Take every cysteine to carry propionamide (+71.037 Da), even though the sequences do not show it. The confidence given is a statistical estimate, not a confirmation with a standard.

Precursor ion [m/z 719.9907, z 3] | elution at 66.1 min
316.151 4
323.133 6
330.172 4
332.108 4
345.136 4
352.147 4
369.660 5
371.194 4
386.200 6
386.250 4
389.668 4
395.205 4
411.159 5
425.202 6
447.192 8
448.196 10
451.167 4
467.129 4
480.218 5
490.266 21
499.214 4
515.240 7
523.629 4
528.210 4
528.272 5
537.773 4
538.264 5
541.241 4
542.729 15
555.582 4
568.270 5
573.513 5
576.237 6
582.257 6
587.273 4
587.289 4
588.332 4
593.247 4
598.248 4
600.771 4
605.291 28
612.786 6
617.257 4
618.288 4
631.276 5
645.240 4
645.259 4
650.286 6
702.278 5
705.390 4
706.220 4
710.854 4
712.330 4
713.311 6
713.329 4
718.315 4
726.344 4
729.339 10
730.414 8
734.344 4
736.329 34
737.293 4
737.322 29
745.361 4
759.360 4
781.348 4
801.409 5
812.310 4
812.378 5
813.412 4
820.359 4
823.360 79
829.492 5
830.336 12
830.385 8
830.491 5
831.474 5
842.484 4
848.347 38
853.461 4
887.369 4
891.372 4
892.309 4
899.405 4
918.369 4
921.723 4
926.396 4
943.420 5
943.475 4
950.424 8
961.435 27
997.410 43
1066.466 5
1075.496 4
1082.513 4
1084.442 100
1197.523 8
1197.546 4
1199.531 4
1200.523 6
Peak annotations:
* 490.266 = y4
* 605.291 = y5 +D
* 736.329 = y6 +M
* 823.360 = y7 +S
* 997.410 = y8 +C
* 499.214 = y8++
* 1084.442 = y9 +S
* 542.729 = y9++
* 1197.523 = y10 +I
* 447.192 = b4
* 576.237 = b5 +E
* 848.347 = b8 +SGQ
* 961.435 = b9 +L
* 587.273 = y5-H2O
* 718.315 = y6-H2O
* 645.259 = b6-H2O
* 702.278 = b7-H2O
* 830.336 = b8-H2O
* 943.420 = b9-H2O
* 316.151 = internal TVD
* 332.108 = internal DES
Proposed sequence: MTVDESGQLISCSMDDTVR (very high)
Modified residues: only the fixed ones; Molecular formula: C85H144N24O35S3; Calculated mass: 2156.9388 Da; Precursor error: +5.3 ppm; Cleavages seen: 10 of 18; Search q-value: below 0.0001; Protein: WD repeat-containing protein 1 (WDR1, O75083); Taxon: Homo sapiens; Observed mass: 2156.950 Da

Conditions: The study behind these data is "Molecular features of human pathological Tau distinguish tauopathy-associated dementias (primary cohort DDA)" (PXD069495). Taxonomy: Homo sapiens. Sample details: material: cerebral cortex; clinical group: Alzheimer disease; extract: sarkosyl-insoluble fraction. The digesting enzyme was trypsin. Instrument for these spectra: timsTOF Pro.